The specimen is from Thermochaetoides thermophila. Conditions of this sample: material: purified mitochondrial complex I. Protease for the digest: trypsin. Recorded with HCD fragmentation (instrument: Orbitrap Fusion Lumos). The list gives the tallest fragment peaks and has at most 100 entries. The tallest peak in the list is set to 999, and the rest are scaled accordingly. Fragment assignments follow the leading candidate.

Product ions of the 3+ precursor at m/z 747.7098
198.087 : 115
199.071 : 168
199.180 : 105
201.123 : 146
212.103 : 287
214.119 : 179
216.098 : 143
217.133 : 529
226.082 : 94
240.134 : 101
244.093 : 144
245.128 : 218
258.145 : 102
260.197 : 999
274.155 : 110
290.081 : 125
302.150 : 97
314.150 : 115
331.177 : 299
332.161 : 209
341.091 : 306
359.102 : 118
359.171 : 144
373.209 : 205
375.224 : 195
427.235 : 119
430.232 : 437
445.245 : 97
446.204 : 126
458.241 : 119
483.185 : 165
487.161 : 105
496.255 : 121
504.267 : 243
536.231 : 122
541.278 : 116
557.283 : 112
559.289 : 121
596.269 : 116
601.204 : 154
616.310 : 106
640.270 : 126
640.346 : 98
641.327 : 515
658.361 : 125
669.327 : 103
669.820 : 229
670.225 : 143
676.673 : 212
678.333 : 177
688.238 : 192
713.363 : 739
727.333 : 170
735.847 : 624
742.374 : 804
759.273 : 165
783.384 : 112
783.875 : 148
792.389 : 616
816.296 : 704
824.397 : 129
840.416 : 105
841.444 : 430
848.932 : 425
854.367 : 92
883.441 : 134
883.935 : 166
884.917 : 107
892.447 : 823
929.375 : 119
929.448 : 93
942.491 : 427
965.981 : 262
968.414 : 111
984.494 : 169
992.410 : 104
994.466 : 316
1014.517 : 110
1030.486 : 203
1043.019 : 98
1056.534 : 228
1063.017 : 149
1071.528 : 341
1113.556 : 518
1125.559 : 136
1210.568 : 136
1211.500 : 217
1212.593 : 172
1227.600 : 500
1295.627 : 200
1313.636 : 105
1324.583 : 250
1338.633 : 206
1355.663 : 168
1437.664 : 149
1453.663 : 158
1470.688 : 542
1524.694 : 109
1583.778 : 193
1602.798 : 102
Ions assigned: 260.20 y2; 892.45 y16++; 742.37 y6; 735.85 y13++; 792.39 y14++; 1470.69 y13; 217.13 int PF-CO; 1113.56 y10; 641.33 y5; 1227.60 y11; 841.44 y7; 942.49 y8; 848.93 y15++; 1071.53 y20++; 212.10 int GGP; 965.98 y17++; 504.27 y4; 669.82 y12-NH3++; 1056.53 y9; 245.13 int PF; 676.67 y18+++; 332.16 int PFS; 1338.63 y12-NH3; 375.22 y3; 1583.78 y14; 214.12 b3; 678.33 y12++; 727.33 y13-NH3++; 1355.66 y12; 883.94 y16-NH3++; 483.19 int THED; 1453.66 y13-NH3; 1063.02 y20-NH3++; 783.88 y14-NH3++; 201.12 int SL; 244.09 int DQ; 359.17 int GGPF; 216.10 int NT; 1210.57 y11-NH3; 883.44 y16-H2O++; 658.36 b7; 458.24 b5; 314.15 int PFS-H2O; 198.09 int NT-H2O; 783.38 y14-H2O++; 557.28 y10++; 840.42 y15-NH3++; 669.33 y12-H2O++; 640.35 b7-H2O; 1043.02 y19++; 445.25 int PFSL; 302.15 int GPF
Peptide: VGGPFSLIDQNGNTVTHEDLK
Confidence in the match: confident, 99%
Modified residues: none
Molecular formula: C97H153N27O34
Theoretical neutral mass: 2240.1073 Da
Precursor error: +0.1 ppm
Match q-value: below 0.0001
Protein match: Cytochrome c oxidase-like protein (CTHT_0014210, G0S1N2)
Position in protein: 118-138
Species: Chaetomium thermophilum
Measured neutral mass: 2240.108 Da